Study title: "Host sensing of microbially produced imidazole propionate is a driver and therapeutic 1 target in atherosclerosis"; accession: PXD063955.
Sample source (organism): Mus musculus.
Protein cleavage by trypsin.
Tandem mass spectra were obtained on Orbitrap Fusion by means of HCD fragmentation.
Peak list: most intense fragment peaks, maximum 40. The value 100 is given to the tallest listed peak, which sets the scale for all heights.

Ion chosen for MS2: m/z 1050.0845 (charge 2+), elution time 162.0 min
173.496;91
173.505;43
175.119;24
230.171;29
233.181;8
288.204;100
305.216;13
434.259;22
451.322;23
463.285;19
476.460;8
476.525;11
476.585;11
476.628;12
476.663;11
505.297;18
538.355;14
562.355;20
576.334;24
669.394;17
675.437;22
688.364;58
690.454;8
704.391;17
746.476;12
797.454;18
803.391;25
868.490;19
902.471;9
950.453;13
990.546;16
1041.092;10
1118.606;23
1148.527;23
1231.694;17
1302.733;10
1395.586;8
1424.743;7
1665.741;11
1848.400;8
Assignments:
| m/z | ion |
|---|---|
| 451.32 | y1 +K(tmtpro) |
| 538.36 | y2 +S |
| 669.39 | y3 +M |
| 797.45 | y4 +Q |
| 868.49 | y5 +A |
| 1424.74 | y10 |
| 463.29 | b2 +(tmtpro)-GT |
| 562.36 | b3 +V |
| 675.44 | b4 +L |
| 746.48 | b5 +A |
| 990.55 | b7 +ED |
| 1118.61 | b8 +Q |
| 1231.69 | b9 +L |
| 1302.73 | b10 +A |
| 1041.09 | precursor-H2O^2+ |
| 305.22 | whole tag |
Sequence: (tmtpro)-GTVLAEDQLAQMSK(tmtpro) (0.99)
PTMs: a TMTpro tag on the N-terminus and a TMTpro tag on K14
Calculated monoisotopic mass: 2098.1589 Da
Share of listed intensity explained: 30%
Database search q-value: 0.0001
Measured neutral mass: 2098.154 Da